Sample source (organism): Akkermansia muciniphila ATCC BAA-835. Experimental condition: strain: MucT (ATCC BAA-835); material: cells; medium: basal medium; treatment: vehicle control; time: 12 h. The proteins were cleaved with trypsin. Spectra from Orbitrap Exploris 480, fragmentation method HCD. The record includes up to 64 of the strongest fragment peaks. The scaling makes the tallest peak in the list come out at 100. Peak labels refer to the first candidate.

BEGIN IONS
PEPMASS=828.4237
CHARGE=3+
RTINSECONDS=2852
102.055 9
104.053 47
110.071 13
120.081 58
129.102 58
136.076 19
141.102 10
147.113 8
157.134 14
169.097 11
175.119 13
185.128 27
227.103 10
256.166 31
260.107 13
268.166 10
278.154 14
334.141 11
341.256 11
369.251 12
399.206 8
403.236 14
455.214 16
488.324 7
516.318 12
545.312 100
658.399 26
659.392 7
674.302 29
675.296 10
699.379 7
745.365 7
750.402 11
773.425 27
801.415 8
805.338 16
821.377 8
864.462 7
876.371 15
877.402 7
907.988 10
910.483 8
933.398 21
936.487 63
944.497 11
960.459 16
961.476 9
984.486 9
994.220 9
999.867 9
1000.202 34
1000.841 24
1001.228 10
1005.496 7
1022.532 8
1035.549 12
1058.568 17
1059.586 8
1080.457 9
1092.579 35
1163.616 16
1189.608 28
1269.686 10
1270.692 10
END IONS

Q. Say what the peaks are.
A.
- 147.11: y1 +K
- 278.15: y2 +M
- 545.31: y5 +PGI
- 658.40: y6 +I
- 773.43: y7 +D
- 936.49: y8 +Y
- 1035.55: y9 +V
- 1092.58: y10 +G
- 1163.62: y11 +A
- 984.49: y18 2+
- 185.13: b2 +IA
- 256.17: b3 +A
- 369.25: b4 +L
- 516.32: b5 +F
- 1058.57: b10
- 1189.61: b11 +M
- 129.10: y1-H2O
- 961.48: b18-NH3 2+
- 157.13: a2
- 341.26: a4
- 488.32: a5
- 260.11: int. MAG
- 268.17: int. IPG
- 399.21: int. PGIM
- 403.24: int. AALF
- 674.30: int. PKEMGM
- 102.06: immonium E
- 104.05: immonium M
- 120.08: immonium F
- 136.08: immonium Y

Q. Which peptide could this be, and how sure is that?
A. IAALFPKEMGMMAGVYDIPGIMK
Reliability: 0.99
Runners-up: n/a

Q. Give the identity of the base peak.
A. What appears at m/z 545.312 is y5, namely the last 5 residues (PGIMK), charge 1+.

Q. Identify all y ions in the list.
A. y1, y2, y5, y6, y7, y8, y9, y10, y11 and y18.